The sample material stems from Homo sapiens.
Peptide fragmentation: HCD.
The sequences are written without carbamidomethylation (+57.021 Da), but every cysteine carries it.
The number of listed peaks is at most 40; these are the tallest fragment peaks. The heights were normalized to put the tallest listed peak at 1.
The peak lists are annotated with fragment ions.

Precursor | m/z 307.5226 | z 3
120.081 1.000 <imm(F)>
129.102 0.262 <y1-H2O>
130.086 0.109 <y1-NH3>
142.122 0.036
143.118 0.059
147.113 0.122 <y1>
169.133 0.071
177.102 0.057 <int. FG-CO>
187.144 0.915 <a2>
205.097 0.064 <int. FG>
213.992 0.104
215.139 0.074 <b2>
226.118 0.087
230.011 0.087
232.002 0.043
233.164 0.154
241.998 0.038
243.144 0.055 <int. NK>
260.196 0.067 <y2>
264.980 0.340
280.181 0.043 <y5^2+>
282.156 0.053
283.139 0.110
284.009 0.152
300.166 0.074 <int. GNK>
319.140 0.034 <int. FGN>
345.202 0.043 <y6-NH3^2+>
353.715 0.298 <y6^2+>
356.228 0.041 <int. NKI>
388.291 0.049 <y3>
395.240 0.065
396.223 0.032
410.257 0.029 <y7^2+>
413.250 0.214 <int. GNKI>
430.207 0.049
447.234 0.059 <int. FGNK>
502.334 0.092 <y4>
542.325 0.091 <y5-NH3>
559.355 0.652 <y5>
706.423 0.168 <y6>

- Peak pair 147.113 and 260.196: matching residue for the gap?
  The match is leucine or isoleucine (L/I): gap 113.083, residue mass 113.084.

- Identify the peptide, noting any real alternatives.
  TLFGNKIK (confidence 0.99)

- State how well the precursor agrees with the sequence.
  Compared with the calculated m/z (307.5236), the error amounts to -3.4 ppm.

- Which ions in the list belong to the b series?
  b2.

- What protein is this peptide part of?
  Leucine-rich repeats and immunoglobulin-like domains protein 1 (LRIG1, Q96JA1), residues 388 to 395.